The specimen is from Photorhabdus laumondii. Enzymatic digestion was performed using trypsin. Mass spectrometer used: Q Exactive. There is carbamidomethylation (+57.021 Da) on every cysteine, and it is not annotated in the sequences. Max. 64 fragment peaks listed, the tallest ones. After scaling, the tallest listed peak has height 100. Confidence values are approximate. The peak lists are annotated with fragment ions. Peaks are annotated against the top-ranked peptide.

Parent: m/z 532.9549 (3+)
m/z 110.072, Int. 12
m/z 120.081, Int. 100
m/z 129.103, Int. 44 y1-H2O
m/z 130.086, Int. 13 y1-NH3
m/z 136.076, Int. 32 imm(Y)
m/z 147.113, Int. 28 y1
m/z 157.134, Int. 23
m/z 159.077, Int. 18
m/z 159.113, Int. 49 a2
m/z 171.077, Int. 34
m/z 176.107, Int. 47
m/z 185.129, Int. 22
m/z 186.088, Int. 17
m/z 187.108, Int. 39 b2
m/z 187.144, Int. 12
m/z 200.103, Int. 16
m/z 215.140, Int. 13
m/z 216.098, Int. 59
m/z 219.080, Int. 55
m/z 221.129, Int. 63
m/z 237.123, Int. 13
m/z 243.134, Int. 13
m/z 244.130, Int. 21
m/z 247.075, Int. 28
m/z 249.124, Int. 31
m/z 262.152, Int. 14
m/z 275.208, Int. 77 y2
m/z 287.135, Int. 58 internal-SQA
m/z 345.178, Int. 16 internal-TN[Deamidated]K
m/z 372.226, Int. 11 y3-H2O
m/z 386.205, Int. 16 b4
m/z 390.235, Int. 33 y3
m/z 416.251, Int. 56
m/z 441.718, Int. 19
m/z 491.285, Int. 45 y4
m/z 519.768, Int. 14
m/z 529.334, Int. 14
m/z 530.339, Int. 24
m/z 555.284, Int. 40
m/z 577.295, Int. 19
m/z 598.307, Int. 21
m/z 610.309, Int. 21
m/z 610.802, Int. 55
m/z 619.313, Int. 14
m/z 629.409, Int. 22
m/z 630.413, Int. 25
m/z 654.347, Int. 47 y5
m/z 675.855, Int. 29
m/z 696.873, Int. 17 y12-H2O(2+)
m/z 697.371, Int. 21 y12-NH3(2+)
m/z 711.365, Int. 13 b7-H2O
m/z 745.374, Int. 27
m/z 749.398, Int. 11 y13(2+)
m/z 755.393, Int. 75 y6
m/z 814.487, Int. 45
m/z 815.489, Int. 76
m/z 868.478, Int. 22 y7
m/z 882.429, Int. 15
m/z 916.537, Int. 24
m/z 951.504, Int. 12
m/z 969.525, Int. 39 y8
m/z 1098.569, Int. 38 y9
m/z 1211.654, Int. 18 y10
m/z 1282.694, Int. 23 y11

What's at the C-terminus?
The residue is lysine (K).

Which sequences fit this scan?
VSQALETLTYTN[Deamidated]KK (confidence 99%)